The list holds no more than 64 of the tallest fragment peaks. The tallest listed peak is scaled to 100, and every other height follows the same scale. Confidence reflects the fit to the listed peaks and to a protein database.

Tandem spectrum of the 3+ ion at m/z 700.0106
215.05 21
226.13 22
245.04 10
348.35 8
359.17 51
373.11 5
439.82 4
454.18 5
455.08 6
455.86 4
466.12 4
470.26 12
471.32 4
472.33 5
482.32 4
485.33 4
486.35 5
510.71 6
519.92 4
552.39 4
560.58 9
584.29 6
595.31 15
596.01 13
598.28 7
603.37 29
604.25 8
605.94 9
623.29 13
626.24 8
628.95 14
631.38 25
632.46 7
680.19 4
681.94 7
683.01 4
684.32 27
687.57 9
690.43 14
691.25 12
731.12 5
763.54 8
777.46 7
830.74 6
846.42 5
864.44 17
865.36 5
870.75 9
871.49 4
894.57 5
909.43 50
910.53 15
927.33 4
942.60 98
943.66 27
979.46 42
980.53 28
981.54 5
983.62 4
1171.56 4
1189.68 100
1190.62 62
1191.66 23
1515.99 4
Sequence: DVPKPM[Oxidation]PQPIDSSSPFPKD
Est. probability: 95%
Chemical formula: C93H144N22O31S
Calculated monoisotopic mass: 2097.0089 Da
Mass error: +0.5 ppm
Source protein: Caprin family member 2 (Caprin2, A0ABK0M449)
Observed mass: 2097.010 Da
Peptide ends: one end was not made by the enzyme
Labelled peaks: 215.05 is b2, 245.04 is y2-NH3, 359.17 is y3, 560.58 is b10^2, 595.31 is y11^2, 603.37 is y5, 604.25 is y5+i, 628.95 is y17^3, 684.32 is b6, 690.43 is y6, 777.46 is y7, 846.42 is y8-H2O, 864.44 is y8, 865.36 is y8+i, 870.75 is b16^2, 909.43 is b8, 910.53 is b8+i, 942.60 is y17^2, 979.46 is y9, 980.53 is y9+i, 1171.56 is y11-H2O, 1189.68 is y11, 1190.62 is y11+i

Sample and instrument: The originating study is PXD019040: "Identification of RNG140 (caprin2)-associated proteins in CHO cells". Sample: Rattus norvegicus. Experimental condition: strain: CHO; material: cells; genotype: stable expression of RNG140-GFP; treatment: anti-GFP immunoprecipitation; extract: immunoprecipitate, in-gel trypsin digest. Protein digestion was performed with trypsin. Recorded on LTQ Orbitrap Elite. Expect fragment mass errors of up to 0.5 m/z.